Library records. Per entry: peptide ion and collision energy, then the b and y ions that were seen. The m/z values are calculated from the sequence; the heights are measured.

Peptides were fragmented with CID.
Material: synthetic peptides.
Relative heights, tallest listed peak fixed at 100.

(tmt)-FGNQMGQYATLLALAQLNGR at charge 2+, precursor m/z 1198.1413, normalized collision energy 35
* [346.183,2%] [y3]
* [377.239,11%] [b1]
* [434.260,10%] [b2]
* [459.267,9%] [y4]
* [548.303,27%] [b3]
* [585.354,3%] [y11^2]
* [587.326,17%] [y5]
* [658.363,51%] [y6]
* [676.362,67%] [b4]
* [702.404,3%] [y13^2]
* [766.433,3%] [y14^2]
* [771.447,48%] [y7]
* [807.402,48%] [b5]
* [842.484,84%] [y8]
* [860.464,2%] [y16^2]
* [864.424,28%] [b6]
* [924.493,5%] [y17^2]
* [955.568,71%] [y9]
* [981.515,5%] [y18^2]
* [992.482,100%] [b7]
* [1010.026,6%] [y19^2]
* [1068.652,48%] [y10]
* [1155.545,82%] [b8]
* [1169.700,81%] [y11]
* [1226.583,51%] [b9]
* [1240.737,72%] [y12]
* [1327.630,52%] [b10]
* [1403.801,62%] [y13]
* [1440.714,44%] [b11]
* [1531.859,23%] [y14]
* [1553.798,62%] [b12]
* [1588.881,82%] [y15]
* [1624.835,47%] [b13]
* [1719.921,42%] [y16]
* [1737.920,28%] [b14]
* [1808.957,20%] [b15]
* [1847.980,13%] [y17]
* [1937.015,9%] [b16]
* [1962.023,5%] [y18]

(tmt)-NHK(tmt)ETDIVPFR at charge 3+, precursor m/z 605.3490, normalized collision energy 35
* [175.119,5%] [y1]
* [316.200,2%] [y5^2]
* [344.213,8%] [b1]
* [419.240,24%] [y3]
* [481.272,5%] [b2]
* [484.290,16%] [b4^2]
* [518.309,6%] [y4]
* [534.814,9%] [b5^2]
* [592.327,100%] [b6^2]
* [631.393,75%] [y5]
* [648.869,47%] [b7^2]
* [667.388,14%] [y9^2]
* [698.403,66%] [b8^2]
* [735.917,20%] [y10^2]
* [746.420,10%] [y6]
* [820.464,34%] [b10^2]
* [847.467,12%] [y7]
* [976.510,5%] [y8]

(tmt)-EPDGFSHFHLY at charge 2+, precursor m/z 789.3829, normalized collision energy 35
* [359.213,6%] [b1]
* [432.224,9%] [y3]
* [500.240,10%] [b7^2]
* [561.754,3%] [y9^2]
* [571.292,26%] [b3]
* [573.775,17%] [b8^2]
* [579.293,5%] [y4]
* [610.280,1%] [y10^2]
* [628.314,49%] [b4]
* [642.304,100%] [b9^2]
* [698.846,90%] [b10^2]
* [716.352,3%] [y5]
* [775.382,5%] [b5]
* [803.383,1%] [y6]
* [862.414,5%] [b6]
* [999.473,13%] [b7]
* [1007.473,16%] [y8]
* [1146.542,34%] [b8]
* [1219.553,9%] [y10]

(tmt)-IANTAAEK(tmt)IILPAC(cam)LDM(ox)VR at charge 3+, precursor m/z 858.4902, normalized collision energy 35
* [421.223,1%] [y3]
* [629.382,6%] [b4]
* [685.924,6%] [b9^2]
* [742.466,9%] [b10^2]
* [799.008,19%] [b11^2]
* [809.364,1%] [y6]
* [837.486,100%] [y12^2]
* [900.499,1%] [b7]
* [977.454,5%] [y8]
* [1077.124,6%] [b16^2]
* [1090.538,2%] [y9]
* [1116.108,2%] [y18^2]
* [1200.176,1%] [b18^2]
* [1203.622,2%] [y10]

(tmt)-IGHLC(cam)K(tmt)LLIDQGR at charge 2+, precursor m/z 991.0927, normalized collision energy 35
* [343.254,8%] [b1]
* [360.199,51%] [y3]
* [400.276,3%] [b2]
* [475.226,7%] [y4]
* [537.335,8%] [b3]
* [584.357,2%] [b6^2]
* [588.310,6%] [y5]
* [640.899,5%] [b7^2]
* [650.419,8%] [b4]
* [697.441,8%] [b8^2]
* [701.394,6%] [y6]
* [722.929,3%] [y10^2]
* [753.983,9%] [b9^2]
* [791.458,9%] [y11^2]
* [810.449,4%] [b5]
* [811.497,23%] [b10^2]
* [814.478,6%] [y7]
* [819.969,26%] [y12^2]
* [875.526,5%] [b11^2]
* [904.037,9%] [b12^2]
* [1167.707,7%] [b6]
* [1171.736,6%] [y8]
* [1280.791,11%] [b7]
* [1331.767,16%] [y9]
* [1393.875,13%] [b8]
* [1444.851,9%] [y10]
* [1506.959,13%] [b9]
* [1581.910,4%] [y11]
* [1621.986,100%] [b10]
* [1638.931,19%] [y12]
* [1750.045,2%] [b11]
* [1807.066,5%] [b12]

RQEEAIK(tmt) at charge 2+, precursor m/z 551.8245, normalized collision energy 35
* [285.167,2%] [b2]
* [345.223,1%] [y4^2]
* [376.276,19%] [y1]
* [409.745,2%] [y5^2]
* [414.210,10%] [b3]
* [473.774,81%] [y6^2]
* [489.360,4%] [y2]
* [543.252,100%] [b4]
* [560.397,11%] [y3]
* [614.289,3%] [b5]
* [689.440,12%] [y4]
* [727.373,9%] [b6]
* [818.482,5%] [y5]
* [946.541,19%] [y6]

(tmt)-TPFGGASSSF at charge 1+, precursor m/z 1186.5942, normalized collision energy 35
* [331.218,2%] [b1]
* [498.219,3%] [y5]
* [575.339,12%] [b3]
* [612.262,4%] [y7]
* [632.361,11%] [b4]
* [689.382,15%] [b5]
* [759.331,2%] [y8]
* [760.419,27%] [b6]
* [847.451,28%] [b7]
* [856.384,100%] [y9]
* [934.483,28%] [b8]
* [1021.515,35%] [b9]

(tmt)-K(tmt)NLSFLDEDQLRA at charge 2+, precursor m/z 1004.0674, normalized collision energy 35
* [359.240,4%] [y3]
* [487.299,51%] [y4]
* [581.373,3%] [b6^2]
* [587.428,14%] [b1]
* [602.326,14%] [y5]
* [638.887,20%] [b7^2]
* [701.471,14%] [b2]
* [703.408,4%] [b8^2]
* [731.368,76%] [y6]
* [760.922,24%] [b9^2]
* [814.555,15%] [b3]
* [824.951,21%] [b10^2]
* [846.395,8%] [y7]
* [881.493,7%] [b11^2]
* [901.587,12%] [b4]
* [959.479,62%] [y8]
* [1048.656,10%] [b5]
* [1106.548,8%] [y9]
* [1161.740,10%] [b6]
* [1193.580,14%] [y10]
* [1276.767,100%] [b7]
* [1306.664,7%] [y11]
* [1405.809,12%] [b8]
* [1420.707,16%] [y12]
* [1520.836,56%] [b9]
* [1648.895,3%] [b10]
* [1761.979,3%] [b11]

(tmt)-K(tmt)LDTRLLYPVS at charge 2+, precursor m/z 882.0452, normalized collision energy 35
* [302.171,2%] [y3]
* [465.234,2%] [y4]
* [536.848,4%] [b5^2]
* [587.428,8%] [b1]
* [588.835,2%] [y10^2]
* [593.390,4%] [b6^2]
* [649.932,9%] [b7^2]
* [700.512,4%] [b2]
* [731.463,32%] [b8^2]
* [779.990,15%] [b9^2]
* [815.539,100%] [b3]
* [829.524,31%] [b10^2]
* [847.504,2%] [y7]
* [948.551,68%] [y8]
* [1063.578,2%] [y9]
* [1176.662,3%] [y10]
* [1298.856,3%] [b7]
* [1461.919,5%] [b8]

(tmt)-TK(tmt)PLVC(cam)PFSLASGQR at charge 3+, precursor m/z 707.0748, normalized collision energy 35
* [303.178,2%] [y2]
* [331.218,17%] [b1]
* [344.742,20%] [b2^2]
* [360.199,3%] [y3]
* [393.268,3%] [b3^2]
* [447.231,11%] [y4]
* [449.810,43%] [b4^2]
* [481.756,7%] [y9^2]
* [499.344,50%] [b5^2]
* [518.268,20%] [y5]
* [561.772,7%] [y10^2]
* [579.359,79%] [b6^2]
* [611.306,1%] [y11^2]
* [627.886,5%] [b7^2]
* [631.352,17%] [y6]
* [667.848,2%] [y12^2]
* [688.476,18%] [b2]
* [718.384,31%] [y7]
* [744.936,28%] [b9^2]
* [785.529,1%] [b3]
* [801.478,10%] [b10^2]
* [836.997,20%] [b11^2]
* [865.453,18%] [y8]
* [880.513,8%] [b12^2]
* [895.003,15%] [y14^2]
* [898.613,9%] [b4]
* [909.023,2%] [b13^2]
* [962.505,100%] [y9]
* [973.053,13%] [b14^2]
* [997.681,18%] [b5]
* [1122.536,30%] [y10]
* [1157.712,12%] [b6]
* [1221.604,7%] [y11]
* [1334.688,1%] [y12]
* [1431.741,10%] [y13]

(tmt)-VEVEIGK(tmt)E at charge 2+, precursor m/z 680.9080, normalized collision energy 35
* [329.239,41%] [b1]
* [458.281,100%] [b2]
* [505.318,18%] [y2]
* [516.792,1%] [y7^2]
* [557.350,49%] [b3]
* [562.340,77%] [y3]
* [607.381,82%] [b7^2]
* [675.424,49%] [y4]
* [686.392,62%] [b4]
* [799.476,45%] [b5]
* [804.466,62%] [y5]
* [856.498,15%] [b6]
* [903.535,72%] [y6]
* [1032.578,75%] [y7]